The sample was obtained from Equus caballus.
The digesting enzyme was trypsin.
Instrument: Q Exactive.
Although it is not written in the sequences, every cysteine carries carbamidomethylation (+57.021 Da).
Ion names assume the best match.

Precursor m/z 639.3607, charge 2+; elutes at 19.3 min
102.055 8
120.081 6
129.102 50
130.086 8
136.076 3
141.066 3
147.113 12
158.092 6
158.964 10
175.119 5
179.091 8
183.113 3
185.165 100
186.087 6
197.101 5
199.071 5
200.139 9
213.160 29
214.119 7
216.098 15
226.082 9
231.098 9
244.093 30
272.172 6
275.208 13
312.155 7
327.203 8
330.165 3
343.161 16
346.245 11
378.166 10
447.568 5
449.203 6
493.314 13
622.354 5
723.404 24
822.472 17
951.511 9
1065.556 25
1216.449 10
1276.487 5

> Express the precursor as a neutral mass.
Using (m/z − 1.00728) × 2, the mass is 1276.707 Da.

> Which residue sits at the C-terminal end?
Lysine, symbol K.

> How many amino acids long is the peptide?
Peptide length = 11 residues.

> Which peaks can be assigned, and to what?
ion	m/z
y1	147.11
y2	275.21
y3	346.25
y4	493.31
y5	622.35
y6	723.40
y7	822.47
y8	951.51
y9	1065.56
b2	213.16
b3	327.20
y1-H2O	129.10
y1-NH3	130.09
a2	185.17
AK internal	200.14
VN internal	214.12
NE-CO internal	216.10
NE-H2O internal	226.08
TE internal	231.10
NE internal	244.09
EVT-H2O internal	312.16
EVT internal	330.17
VNE internal	343.16
TEF internal	378.17
TEFA internal	449.20
immonium E	102.06
immonium F	120.08

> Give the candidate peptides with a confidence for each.
LVNEVTEFAKK 99%

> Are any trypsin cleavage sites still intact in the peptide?
Yes; the enzyme missed 1, after K10.

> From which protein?
Albumin (ALB, P35747), residues 66 to 76.

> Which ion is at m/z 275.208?
The identity of the m/z 275.208 peak is y2: the last 2 residues (KK), charge 1+.

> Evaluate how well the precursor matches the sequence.
Calculated m/z 639.3586 implies an error of +3.2 ppm.